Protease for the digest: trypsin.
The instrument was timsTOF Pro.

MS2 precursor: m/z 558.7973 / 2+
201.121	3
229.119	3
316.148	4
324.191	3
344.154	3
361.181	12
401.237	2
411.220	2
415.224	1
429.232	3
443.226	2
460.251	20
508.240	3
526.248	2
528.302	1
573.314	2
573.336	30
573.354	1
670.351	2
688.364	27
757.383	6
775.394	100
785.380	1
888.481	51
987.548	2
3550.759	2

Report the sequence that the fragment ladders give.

The precursor at m/z 558.7973, charge 2+, has a neutral mass of 1115.580 Da.

Reading from the C-terminal end, the y series starts at water plus a proton (19.018):
y(n) 361.181: +342.163 = a gap that fits R + W (order open)
y(n) 460.251: +99.070 = V
y(n) 573.336: +113.085 = L/I
y(n) 688.364: +115.028 = D
y(n) 775.394: +87.030 = S
y(n) 888.481: +113.087 = L/I
y(n) 987.548: +99.067 = V
From the final y ion to the whole peptide (MH+): 129.04 = E

Beginning at a proton (1.007), read the b ions from the N-terminus:
b2 229.119: +228.112 = a gap that fits D + L/I, or E + V, or M + P (order open)
b4 429.232: +200.113 = a gap that fits L/I + S, or T + V (order open)

Result: EVLSDLV[gap 342.163], incomplete where a mass is shown. L stands for leucine or isoleucine, which have the same mass.

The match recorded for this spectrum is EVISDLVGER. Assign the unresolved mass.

342.163 Da is GER, whose residues add up to 342.165.
Its calculated mass is 1115.582 Da, and the precursor gives 1115.580.

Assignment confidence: 99%
Fragment annotation:
ion	m/z
y7+	775.39
y8+	888.48
y5+	573.34
y6+	688.36
y4+	460.25
y3+	361.18
y7-H2O+	757.38
int. ISD	316.15
b4+	429.23
y3-NH3+	344.15
b3-H2O+	324.19
b2+	229.12
a2+	201.12
b5-H2O+	526.25
y4-NH3+	443.23
a4+	401.24
y9+	987.55
y6-H2O+	670.35
b4-H2O+	411.22